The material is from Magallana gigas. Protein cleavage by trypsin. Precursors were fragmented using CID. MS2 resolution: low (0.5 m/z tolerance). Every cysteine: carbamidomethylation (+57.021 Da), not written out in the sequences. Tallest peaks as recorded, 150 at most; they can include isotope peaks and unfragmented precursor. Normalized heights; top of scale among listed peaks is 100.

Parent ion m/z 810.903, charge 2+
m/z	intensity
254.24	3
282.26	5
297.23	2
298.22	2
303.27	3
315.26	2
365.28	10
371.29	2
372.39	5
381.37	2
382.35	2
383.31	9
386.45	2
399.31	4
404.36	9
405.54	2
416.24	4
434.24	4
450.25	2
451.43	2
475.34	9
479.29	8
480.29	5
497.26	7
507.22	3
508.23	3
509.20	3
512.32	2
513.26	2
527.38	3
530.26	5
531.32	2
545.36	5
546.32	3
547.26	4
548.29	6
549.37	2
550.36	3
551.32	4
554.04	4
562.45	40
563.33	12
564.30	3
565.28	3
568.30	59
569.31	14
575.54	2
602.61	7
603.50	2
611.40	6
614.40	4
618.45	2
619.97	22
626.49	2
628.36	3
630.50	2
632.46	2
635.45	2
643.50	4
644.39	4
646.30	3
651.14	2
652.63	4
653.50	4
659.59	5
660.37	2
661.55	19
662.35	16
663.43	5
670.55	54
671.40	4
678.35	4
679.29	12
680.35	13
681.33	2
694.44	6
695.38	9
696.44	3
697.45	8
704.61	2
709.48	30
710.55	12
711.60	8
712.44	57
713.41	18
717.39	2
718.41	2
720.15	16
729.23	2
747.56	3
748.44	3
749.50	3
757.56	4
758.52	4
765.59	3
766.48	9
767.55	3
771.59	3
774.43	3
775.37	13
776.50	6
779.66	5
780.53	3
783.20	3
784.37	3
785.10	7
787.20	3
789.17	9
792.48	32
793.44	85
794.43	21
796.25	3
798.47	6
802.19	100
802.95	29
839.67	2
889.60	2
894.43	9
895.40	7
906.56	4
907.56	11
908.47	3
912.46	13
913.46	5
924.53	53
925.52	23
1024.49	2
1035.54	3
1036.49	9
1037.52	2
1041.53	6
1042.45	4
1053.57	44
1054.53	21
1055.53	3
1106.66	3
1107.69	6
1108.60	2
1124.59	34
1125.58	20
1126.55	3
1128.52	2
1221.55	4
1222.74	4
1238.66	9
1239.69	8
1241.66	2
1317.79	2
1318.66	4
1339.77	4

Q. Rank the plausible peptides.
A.
#1 [Gln->pyro-Glu]-QAVTNAENTFSATKR, probability 0.99

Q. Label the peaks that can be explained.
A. 254.24: a3, 282.26: b3, 303.27: y2, 365.28: b4-H2O, 383.31: b4, 404.36: y3, 405.54: y3 iso1, 475.34: y4, 479.29: b5-H2O, 497.26: b5, 545.36: y5-NH3, 546.32: y5-NH3 iso1, 550.36: b6-H2O, 551.32: b6-NH3, 562.45: y5, 563.33: y5 iso1, 568.30: b6, 569.31: b6 iso1, 619.97: y11++, 661.55: y12-H2O++, 670.55: y12++, 679.29: b7-H2O, 680.35: b7-NH3, 681.33: b7-NH3 iso1, 697.45: b7, 709.48: y6, 710.55: y6 iso1, 720.15: y13++, 793.44: b8-H2O or y7-NH3, 802.19: p-H2O++, 894.43: b9-H2O, 906.56: y8-H2O, 907.56: y8-NH3, 908.47: y8-NH3 iso1, 912.46: b9, 913.46: b9 iso1, 924.53: y8, 925.52: y8 iso1, 1035.54: y9-H2O, 1036.49: y9-NH3, 1037.52: y9-NH3 iso1, 1041.53: b10-H2O, 1053.57: y9, 1054.53: y9 iso1, 1124.59: y10, 1125.58: y10 iso1, 1128.52: b11-H2O, 1238.66: y11, 1239.69: y11 iso1, 1318.66: b13, 1339.77: y12

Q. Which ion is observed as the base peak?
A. That's p-H2O++ at m/z 802.19, in other words the whole peptide after loss of water.

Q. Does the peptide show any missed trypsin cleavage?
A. 1, namely after K14.